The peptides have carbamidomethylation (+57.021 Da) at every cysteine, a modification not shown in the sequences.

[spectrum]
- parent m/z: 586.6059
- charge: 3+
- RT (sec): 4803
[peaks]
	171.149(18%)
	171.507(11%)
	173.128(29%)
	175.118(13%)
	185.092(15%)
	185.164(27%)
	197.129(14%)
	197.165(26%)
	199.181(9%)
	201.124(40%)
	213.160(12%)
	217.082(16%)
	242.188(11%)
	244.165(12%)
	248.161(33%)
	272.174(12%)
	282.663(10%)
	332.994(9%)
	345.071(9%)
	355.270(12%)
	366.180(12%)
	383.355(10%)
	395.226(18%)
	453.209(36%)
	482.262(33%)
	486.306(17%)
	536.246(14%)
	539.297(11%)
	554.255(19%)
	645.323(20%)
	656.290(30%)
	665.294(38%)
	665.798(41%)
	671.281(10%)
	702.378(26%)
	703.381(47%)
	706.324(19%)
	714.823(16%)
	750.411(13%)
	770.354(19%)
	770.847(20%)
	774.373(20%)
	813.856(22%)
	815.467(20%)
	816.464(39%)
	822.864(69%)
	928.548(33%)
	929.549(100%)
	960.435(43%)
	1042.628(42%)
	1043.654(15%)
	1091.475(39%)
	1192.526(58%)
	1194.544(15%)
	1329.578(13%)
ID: LSEVHTMGEEYSFTK (99%)
PTMs: none
Monoisotopic mass: 1756.7978 Da
Mass error: -1.1 ppm
Backbone bonds with an ion: 12 of 14
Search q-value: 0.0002
Protein's organism: Aquifex aeolicus
Residues the ladder does not order: G8-E9, T14-K15
Identified fragments: y14++ at 822.864, y10 at 1192.526, y8 at 960.435, y11++ isotope at 665.798, b2 at 201.124, y9 at 1091.475, y11++ at 665.294, int(SEVH) at 453.209, y4 at 482.262, y2 at 248.161, y11-H2O++ at 656.290, a2 at 173.128, y14-H2O++ at 813.856, y13-NH3++ at 770.847, y6 at 774.373, y5 at 645.323, y12-NH3++ at 706.324, y13-H2O++ at 770.354, y3 at 395.226, int(SE) at 217.082, y12++ at 714.823, y11 at 1329.578, int(EVH) at 366.180
Apparently also in the isolation window: KILITDLTPR, 2+, precursor 585.37. Ions: y1 at 175.118, b2 at 242.188, y2 at 272.174, b3 at 355.270, y4 at 486.306, y6 at 702.378, y7 at 815.467, y8 at 928.548

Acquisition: The sample was sourced from Aquifex aeolicus. Sample conditions: strain: VF5; material: cells; medium: SME mineral medium with H2/CO2 and thiosulfate; time: late exponential phase; extract: soluble fraction. Digested with trypsin. Instrument: Q Exactive, HCD.